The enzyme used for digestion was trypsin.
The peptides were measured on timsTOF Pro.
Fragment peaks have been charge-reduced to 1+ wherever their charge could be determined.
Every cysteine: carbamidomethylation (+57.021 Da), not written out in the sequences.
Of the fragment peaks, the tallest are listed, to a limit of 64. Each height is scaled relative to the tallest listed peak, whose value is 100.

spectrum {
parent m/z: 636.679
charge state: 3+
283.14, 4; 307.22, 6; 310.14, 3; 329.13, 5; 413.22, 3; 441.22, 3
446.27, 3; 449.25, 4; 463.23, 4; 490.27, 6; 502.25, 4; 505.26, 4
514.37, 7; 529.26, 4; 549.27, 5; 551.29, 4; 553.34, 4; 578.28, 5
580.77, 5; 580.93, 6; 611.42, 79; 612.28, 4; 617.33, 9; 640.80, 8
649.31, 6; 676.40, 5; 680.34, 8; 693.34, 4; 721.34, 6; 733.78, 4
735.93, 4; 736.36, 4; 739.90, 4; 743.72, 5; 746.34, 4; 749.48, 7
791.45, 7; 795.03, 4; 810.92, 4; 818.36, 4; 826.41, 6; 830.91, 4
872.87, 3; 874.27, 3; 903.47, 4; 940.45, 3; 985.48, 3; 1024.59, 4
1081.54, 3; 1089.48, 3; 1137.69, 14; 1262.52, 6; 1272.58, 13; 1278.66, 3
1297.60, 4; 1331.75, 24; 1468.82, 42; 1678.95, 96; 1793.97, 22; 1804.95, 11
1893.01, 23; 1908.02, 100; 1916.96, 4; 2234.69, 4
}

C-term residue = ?
It is arginine (R).

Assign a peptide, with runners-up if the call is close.
NDPIHGHIEFHPLLIR
P(correct): 0.99
Could also be: nothing close

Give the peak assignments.
514.37: y(4) | 611.42: y(5) | 1024.59: y(8) | 1137.69: y(9) | 1331.75: y(11) | 1468.82: y(12) | 791.45: y(13)^2+ | 1678.95: y(14) | 1793.97: y(15) | 580.77: b(10)^2+ | 1297.60: b(11) | 649.31: b(11)^2+ | 810.92: b(14)^2+ | 640.80: b(11)-NH3^2+ | 1908.02: prec | 463.23: int(DPIH)

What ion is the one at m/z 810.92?
The ion observed at m/z 810.92 is b(14)^2+. It represents the first 14 residues (NDPIHGHIEFHPLL), charge 2+.

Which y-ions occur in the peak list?
y4, y5, y8, y9, y11, y12, y13, y14 and y15.

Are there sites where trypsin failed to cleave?
The peptide contains none.